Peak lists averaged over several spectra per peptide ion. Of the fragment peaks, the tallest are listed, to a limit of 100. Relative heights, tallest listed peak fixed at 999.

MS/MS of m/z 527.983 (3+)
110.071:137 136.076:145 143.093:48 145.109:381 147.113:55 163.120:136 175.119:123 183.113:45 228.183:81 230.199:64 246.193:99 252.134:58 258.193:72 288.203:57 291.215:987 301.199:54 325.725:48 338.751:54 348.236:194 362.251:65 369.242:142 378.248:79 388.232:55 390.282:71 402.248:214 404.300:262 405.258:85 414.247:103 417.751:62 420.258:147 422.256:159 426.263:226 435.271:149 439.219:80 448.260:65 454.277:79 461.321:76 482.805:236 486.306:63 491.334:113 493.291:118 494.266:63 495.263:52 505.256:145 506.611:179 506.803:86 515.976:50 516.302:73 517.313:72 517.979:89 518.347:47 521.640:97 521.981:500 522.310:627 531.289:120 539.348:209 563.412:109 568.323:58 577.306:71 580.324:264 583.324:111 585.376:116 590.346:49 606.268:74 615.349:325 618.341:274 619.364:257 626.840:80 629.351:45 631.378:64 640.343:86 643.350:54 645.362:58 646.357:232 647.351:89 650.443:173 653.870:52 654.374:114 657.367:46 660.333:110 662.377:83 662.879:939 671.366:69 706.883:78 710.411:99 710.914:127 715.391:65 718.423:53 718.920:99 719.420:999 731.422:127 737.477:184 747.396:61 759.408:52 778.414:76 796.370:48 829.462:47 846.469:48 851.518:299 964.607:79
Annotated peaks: 291.215 [y1 +K[+144.1021]]; 563.412 [y2 +K[+144.1021]]; 650.443 [y3 +S]; 325.725 [y3^2]; 737.477 [y4 +S]; 369.242 [y4^2]; 851.518 [y5 +N]; 426.263 [y5^2]; 964.607 [y6 +L]; 482.805 [y6^2]; 539.348 [y7^2 +L]; 619.364 [y8^2 +C[+57.0215]]; 662.879 [y9^2 +S]; 258.193 [b1 +[+144.1021]-L]; 505.256 [b3 +SC[+57.0215]]; 618.341 [b4 +L]; 731.422 [b5 +L]; 417.751 [y5-NH3^2]; 653.870 [y9-H2O^2]; 230.199 [a1]; 590.346 [a4]; 521.981 [parent-H2O^3]; 522.310 [parent-NH3^3]; 145.109 [cleaved tag]
Putative peptide: [+144.1021]-LSC[+57.0215]LLNSSK[+144.1021]K[+144.1021] [99%]
PTMs: an iTRAQ 4-plex tag on the N-terminus, carbamidomethylation on C3, an iTRAQ 4-plex tag on K9 and an iTRAQ 4-plex tag on K10
Theoretical neutral mass: 1580.9285 Da
Share of listed intensity explained: 43%
Cleavages seen: 9 of 9

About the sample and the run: Sample source (organism): Plasmodium falciparum. Peptides were fragmented with HCD.